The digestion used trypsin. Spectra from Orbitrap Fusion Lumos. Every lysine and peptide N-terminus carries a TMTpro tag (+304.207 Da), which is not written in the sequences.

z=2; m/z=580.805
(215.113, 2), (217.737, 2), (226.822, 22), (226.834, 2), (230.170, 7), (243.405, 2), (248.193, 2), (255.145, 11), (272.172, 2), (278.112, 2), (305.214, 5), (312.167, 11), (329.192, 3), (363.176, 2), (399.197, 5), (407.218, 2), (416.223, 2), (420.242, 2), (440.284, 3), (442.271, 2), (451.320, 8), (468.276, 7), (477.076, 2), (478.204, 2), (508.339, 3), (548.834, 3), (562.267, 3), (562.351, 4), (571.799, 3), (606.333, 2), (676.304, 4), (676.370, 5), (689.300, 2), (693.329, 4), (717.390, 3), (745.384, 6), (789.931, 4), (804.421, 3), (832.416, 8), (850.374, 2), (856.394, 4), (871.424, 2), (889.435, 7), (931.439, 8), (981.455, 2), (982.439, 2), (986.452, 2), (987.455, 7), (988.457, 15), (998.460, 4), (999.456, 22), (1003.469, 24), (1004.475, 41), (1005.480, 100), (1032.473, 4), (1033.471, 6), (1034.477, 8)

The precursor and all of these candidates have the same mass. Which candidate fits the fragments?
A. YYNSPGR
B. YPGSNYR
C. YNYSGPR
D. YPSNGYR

Chosen: C (YNYSGPR).

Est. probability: 95%
Identified fragments: y2-NH3+ (255.145); y2+ (272.172); cleaved tag (305.214); y3-NH3+ (312.167); y3+ (329.192); y4-NH3+ (399.197); y4+ (416.223); a1+ (440.284); b1+ (468.276); precursor-H2O++ (571.799); y6-NH3+ (676.304); y6+ (693.329); a3+ (717.390); b3+ (745.384); a4+ (804.421); b4+ (832.416); b5-H2O+ (871.424); b5+ (889.435)